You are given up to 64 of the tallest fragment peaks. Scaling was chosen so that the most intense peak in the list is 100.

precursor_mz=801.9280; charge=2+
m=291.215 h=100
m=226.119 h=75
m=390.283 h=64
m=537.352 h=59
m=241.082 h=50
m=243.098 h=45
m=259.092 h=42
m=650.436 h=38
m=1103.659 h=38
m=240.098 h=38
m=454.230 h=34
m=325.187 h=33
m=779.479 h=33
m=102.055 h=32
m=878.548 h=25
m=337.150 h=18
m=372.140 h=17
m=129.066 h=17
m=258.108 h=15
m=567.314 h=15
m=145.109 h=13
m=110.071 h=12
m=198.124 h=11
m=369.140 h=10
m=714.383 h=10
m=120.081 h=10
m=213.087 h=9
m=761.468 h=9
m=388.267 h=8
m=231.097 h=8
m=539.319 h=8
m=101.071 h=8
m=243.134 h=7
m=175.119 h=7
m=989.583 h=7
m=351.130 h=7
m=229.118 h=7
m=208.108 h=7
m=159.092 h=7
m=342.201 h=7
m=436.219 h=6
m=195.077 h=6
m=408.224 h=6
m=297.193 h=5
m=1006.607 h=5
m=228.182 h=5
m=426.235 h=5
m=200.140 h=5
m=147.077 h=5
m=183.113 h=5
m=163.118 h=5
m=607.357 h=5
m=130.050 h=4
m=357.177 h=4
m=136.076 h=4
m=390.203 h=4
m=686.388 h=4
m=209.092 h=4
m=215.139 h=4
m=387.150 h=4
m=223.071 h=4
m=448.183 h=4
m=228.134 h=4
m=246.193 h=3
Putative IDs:
#1 [Acetyl]-AEEQPQVELFVK[iTRAQ4plex] [very strong]
PTMs: acetylation on the N-terminus and an iTRAQ 4-plex tag on K12 | Matched intensity: 84% | Cleavages seen: 10 of 11 | From protein: Chloride intracellular channel protein 1 (Clic1, Q9Z1Q5) | Measured neutral mass: 1601.841 Da
Explained peaks: 291.215 [y1], 226.119 [int(QP)], 390.283 [y2], 537.352 [y3], 241.082 [int(EE-H2O)], 243.098 [b2], 259.092 [int(EE)], 650.436 [y4], 1103.659 [y8], 240.098 [int(EQ-H2O)], 454.230 [int(PQVE)], 325.187 [int(PQV)], 779.479 [y5], 102.055 [immonium E], 878.548 [y6], 372.140 [b3], 258.108 [int(EQ)], 567.314 [int(PQVEL)], 145.109 [whole tag], 198.124 [int(QP-CO)], 369.140 [int(EEQ-H2O)], 714.383 [int(PQVELF)], 120.081 [immonium F], 761.468 [y5-H2O], 231.097 [int(EE-CO)], 101.071 [immonium Q], 243.134 [int(EL)], 989.583 [y7-NH3], 229.118 [int(VE)], 342.201 [int(VEL)], 1006.607 [y7], 200.140 [int(QV-CO)], 607.357 [y9-H2O(2+)], 357.177 [int(QVE)], 390.203 [int(ELF)], 215.139 [int(EL-CO)], 387.150 [int(EEQ)], 228.134 [int(QV)]

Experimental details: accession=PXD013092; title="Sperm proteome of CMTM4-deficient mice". Sampled organism(s): Mus musculus. Recorded for this sample: material: sperm; itraq mix: Cmtm4 knockout and wild type. Cleaved with trypsin. Run on Q Exactive.